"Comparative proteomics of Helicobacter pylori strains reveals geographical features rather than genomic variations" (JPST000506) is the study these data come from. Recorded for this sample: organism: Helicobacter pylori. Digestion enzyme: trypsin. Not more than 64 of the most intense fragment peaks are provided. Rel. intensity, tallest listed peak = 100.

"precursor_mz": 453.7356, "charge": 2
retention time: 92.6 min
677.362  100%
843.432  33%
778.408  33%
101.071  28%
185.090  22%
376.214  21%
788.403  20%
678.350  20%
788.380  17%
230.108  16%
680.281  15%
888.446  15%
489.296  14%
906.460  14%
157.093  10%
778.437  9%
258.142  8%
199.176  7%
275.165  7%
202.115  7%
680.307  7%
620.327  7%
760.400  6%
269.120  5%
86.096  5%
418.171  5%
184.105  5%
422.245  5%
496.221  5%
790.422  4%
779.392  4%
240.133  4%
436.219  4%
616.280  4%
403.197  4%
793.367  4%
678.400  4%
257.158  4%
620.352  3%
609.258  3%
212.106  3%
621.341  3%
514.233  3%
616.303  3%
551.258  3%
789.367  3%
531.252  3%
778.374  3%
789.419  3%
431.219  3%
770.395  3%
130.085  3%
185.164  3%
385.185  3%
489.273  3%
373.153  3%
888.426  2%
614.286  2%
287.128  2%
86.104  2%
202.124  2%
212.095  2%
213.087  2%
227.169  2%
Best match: (+57.02)-ATGMLTQK [80%]
Observed mass: 905.457 Da
Annotated peaks:
mz,ion
86.096,Imm-L/I
101.071,a1
130.085,y1-17
202.115,a2
212.106,b2-18
230.108,b2
257.158,y2-18
258.142,y2-17
269.120,b3-18
275.165,y2
287.128,b3
376.214,y3
403.197,TGML internal
418.171,b4
489.296,y4
531.252,b5
614.286,b6-18
620.352,y5
677.362,y6
760.400,y7-18
778.408,y7
906.460,prec